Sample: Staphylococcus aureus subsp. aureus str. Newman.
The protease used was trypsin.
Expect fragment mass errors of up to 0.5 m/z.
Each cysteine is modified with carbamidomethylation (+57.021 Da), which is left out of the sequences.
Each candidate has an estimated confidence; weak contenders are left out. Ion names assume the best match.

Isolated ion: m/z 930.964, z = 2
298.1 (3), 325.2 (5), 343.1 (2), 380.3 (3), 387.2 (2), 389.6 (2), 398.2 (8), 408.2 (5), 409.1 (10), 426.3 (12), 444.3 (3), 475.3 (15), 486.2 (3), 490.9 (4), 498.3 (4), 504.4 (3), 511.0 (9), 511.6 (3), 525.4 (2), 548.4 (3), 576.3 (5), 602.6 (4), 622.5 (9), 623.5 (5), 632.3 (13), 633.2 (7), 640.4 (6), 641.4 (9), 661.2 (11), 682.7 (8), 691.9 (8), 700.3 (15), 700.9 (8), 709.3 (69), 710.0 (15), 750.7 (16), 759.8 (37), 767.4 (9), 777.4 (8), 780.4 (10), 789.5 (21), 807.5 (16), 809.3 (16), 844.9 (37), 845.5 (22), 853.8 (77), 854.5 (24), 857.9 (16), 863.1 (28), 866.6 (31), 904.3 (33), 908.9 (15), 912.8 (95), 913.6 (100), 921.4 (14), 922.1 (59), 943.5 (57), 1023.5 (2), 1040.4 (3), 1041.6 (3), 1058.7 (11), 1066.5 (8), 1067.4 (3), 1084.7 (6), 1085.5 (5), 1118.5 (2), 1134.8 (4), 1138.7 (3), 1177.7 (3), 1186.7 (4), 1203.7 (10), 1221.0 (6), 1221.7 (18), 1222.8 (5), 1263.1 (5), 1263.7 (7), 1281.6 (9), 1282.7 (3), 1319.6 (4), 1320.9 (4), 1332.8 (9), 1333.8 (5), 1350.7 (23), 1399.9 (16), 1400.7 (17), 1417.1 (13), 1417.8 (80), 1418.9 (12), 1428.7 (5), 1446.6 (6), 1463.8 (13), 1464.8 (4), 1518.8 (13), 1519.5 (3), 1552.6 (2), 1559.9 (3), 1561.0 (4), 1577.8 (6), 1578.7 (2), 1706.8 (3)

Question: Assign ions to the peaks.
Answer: 398.2 is y3 +NEK[Label:13C(6)15N(2)], 777.4 is y6 +HEL, 943.5 is y7 +R[Label:13C(6)15N(4)], 1058.7 is y8 +D, 1320.9 is y10 +VY, 1417.8 is y11 +P, 709.3 is y11++, 1518.8 is y12 +T, 759.8 is y12++, 866.6 is y14++ +NV, 343.1 is b3 +ENV, 444.3 is b4 +T, 1350.7 is b11, 1463.8 is b12 +L, 1577.8 is b13 +N, 789.5 is b13++, 1706.8 is b14 +E, 853.8 is b14++, 380.3 is y3-H2O, 1399.9 is y11-H2O, 1400.7 is y11-NH3, 325.2 is b3-H2O, 426.3 is b4-H2O, 1559.9 is b13-H2O, 622.5 is b6-H2O or y5-H2O, 1203.7 is b10-H2O or y9-H2O, 1221.7 is y9 or b10, 922.1 is precursor-H2O++, 1418.9 is y11 13C, 1464.8 is b12 13C, 1578.7 is b13 13C

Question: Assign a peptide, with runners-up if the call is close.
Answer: ENVTPVYDR[Label:13C(6)15N(4)]HELNEK[Label:13C(6)15N(2)]
Probability correct: 99%

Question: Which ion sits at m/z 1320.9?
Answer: m/z 1320.9 is due to y10, that is, the last 10 residues (VYDRHELNEK), charge 1+.

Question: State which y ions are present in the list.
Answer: y3, y6, y7, y8, y10, y11, y12 and y14.

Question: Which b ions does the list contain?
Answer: b3, b4, b11, b12, b13 and b14.